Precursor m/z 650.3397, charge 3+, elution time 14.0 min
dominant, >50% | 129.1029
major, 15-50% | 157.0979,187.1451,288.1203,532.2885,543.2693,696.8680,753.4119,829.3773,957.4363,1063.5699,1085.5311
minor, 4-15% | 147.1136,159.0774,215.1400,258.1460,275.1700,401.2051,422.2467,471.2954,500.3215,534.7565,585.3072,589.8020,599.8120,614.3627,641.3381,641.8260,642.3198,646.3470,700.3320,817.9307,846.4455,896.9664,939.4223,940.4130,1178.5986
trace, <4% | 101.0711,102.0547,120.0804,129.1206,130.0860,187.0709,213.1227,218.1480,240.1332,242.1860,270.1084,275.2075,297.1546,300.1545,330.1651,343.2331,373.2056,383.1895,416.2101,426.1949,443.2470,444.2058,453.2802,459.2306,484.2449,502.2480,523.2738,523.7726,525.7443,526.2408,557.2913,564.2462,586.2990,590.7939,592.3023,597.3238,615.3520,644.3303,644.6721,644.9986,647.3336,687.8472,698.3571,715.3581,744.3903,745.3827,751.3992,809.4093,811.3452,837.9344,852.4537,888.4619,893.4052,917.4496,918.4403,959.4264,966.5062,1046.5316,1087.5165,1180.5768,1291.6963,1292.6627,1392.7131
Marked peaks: 147.1136 [y1 +K], 275.2075 [y2 +K], 500.3215 [y4 +PQ], 614.3627 [y5 +N], 966.5062 [y8 +NTH], 1063.5699 [y9 +P], 532.2885 [y9^2+], 1178.5986 [y10 +D], 589.8020 [y10^2+], 646.3470 [y11^2+ +I], 696.8680 [y12^2+ +T], 753.4119 [y13^2+ +I], 817.9307 [y14^2+ +E], 846.4455 [y15^2+ +G], 896.9664 [y16^2+ +T], 157.0979 [b2 +GV], 258.1460 [b3 +T], 444.2058 [b5 +GE], 557.2913 [b6 +I], 130.0860 [y1-NH3], 1046.5316 [y9-NH3], 523.7726 [y9-NH3^2+], 809.4093 [y14-NH3^2+], 837.9344 [y15-NH3^2+], 888.4619 [y16-NH3^2+], 240.1332 [b3-H2O], 297.1546 [b4-H2O], 426.1949 [b5-H2O], 1180.5768 [b12-H2O], 129.1029 [a2], 644.6721 [p-NH3^3+], 159.0774 [TG internal], 187.0709 [GE internal], 270.1084 [TGE-H2O internal], 288.1203 [TGE internal], 300.1545 [GEI internal], 330.1651 [TID internal], 401.2051 [TGEI internal], 101.0711 [imm. Q], 102.0547 [imm. E]
Top candidate: GVTGEITIDPNTHNPQKK
ID confidence: fairly high, 90%
Modified residues: none
Molecular formula: C83H137N25O29
Precursor error: -2.1 ppm
Explained intensity: 54%
Bond coverage: 13 of 17
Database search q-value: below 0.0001
Taxon: Acididesulfobacillus acetoxydans
Stretches of unproven order: G1-V2, N11-H13, P15-Q16
Another precursor seems to contribute: TLKQEDYFGAK (2+, m/z 650.34): 215.1400 [b2], 275.1700 [y3], 343.2331 [b3], 471.2954 [b4], 585.3072 [y5], 700.3320 [y6], 829.3773 [y7], 957.4363 [y8], 1085.5311 [y9]

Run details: Source organism: Acididesulfobacillus acetoxydans. Conditions of this sample: strain: DSM 29876; material: cells; medium: anoxic basal medium with glycerol and yeast extract; time: mid-exponential phase; treatment: sulfate as electron acceptor (20 mM sulfate). Proteolysis: trypsin. Instrument: Orbitrap Exploris 480; fragmentation: HCD.